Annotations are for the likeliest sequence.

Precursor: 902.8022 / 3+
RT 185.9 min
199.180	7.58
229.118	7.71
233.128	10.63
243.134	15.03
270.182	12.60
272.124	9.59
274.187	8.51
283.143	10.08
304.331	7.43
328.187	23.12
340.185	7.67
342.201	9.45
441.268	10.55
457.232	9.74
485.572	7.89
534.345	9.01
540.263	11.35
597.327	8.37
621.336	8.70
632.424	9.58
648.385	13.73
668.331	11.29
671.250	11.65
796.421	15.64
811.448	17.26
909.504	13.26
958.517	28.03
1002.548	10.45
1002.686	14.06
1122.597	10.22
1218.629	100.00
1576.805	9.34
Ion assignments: 274.187 [y2 +VR], 534.345 [y4 +LF], 648.385 [y5 +N], 811.448 [y6 +Y], 958.517 [y7 +F], 1218.629 [y9 +PY], 270.182 [b3 +GVL], 229.118 [int. LD], 272.124 [int. DGV]
Best hit: GVLATAYLDGVAAGTQPYFYNLFVR
Match confidence: high
Modified residues: none | Formula: C128H188N30O35 | Calculated mass: 2705.3853 Da | Mass error: -0.2 ppm | Share of listed intensity explained: 45% | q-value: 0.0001 | Protein match: Uncharacterized protein (CT0912, Q8KDY2) | Residues: 96-120 | Taxon: Chlorobaculum tepidum | Measured neutral mass: 2705.385 Da | Residues whose order the peaks leave open: G1-L3, A4-Q16, P17-Y18, L22-F23, V24-R25

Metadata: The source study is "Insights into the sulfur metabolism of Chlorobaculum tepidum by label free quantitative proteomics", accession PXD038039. Material from Chlorobaculum tepidum TLS was analysed. Protease for the digest: trypsin. Acquired with HCD fragmentation.